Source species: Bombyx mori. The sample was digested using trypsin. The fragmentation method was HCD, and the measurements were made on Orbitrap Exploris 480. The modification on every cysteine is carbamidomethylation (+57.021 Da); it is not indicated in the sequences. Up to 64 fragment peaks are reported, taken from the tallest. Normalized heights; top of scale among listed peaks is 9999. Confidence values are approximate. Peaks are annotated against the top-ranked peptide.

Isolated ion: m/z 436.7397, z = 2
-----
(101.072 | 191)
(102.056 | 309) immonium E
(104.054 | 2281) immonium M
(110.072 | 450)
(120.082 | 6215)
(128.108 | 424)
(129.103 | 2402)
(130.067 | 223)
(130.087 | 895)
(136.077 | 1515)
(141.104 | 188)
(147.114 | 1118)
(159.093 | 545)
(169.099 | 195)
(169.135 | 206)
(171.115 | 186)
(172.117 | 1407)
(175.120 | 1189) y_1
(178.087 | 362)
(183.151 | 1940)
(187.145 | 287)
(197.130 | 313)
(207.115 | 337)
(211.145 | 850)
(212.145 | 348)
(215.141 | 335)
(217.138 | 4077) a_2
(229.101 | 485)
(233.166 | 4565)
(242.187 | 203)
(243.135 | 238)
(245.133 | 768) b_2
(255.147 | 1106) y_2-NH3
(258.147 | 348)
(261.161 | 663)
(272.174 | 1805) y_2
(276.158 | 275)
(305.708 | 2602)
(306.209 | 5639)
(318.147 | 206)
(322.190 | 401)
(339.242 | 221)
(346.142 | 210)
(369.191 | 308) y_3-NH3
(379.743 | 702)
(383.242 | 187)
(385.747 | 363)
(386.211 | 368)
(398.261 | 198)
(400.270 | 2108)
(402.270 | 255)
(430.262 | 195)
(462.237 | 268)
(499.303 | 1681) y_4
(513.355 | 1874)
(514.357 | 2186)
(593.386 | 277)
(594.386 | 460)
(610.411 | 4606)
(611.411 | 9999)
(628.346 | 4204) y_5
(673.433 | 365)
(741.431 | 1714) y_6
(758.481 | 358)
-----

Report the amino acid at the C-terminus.
R = arginine.

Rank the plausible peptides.
MLEINPR
Chance of being right: 99%

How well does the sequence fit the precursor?
The error is +7.2 ppm relative to the theoretical m/z of 436.7366.